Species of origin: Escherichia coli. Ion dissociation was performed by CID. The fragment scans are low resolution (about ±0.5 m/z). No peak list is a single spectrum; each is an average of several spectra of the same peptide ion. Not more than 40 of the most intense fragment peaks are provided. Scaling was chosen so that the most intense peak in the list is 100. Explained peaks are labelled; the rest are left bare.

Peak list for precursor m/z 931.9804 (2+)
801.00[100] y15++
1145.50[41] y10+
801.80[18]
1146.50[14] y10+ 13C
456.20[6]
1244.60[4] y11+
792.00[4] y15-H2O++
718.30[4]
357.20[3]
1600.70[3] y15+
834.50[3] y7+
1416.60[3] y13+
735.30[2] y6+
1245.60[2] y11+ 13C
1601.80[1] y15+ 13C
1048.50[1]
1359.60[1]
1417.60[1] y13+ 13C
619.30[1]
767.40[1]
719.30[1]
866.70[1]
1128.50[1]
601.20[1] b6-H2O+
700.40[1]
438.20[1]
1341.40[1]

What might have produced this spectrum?
* YVPSGDVPDVVQEAFIK 99%

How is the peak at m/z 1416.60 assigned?
What appears at m/z 1416.60 is y13+, namely the last 13 residues (GDVPDVVQEAFIK), charge 1+.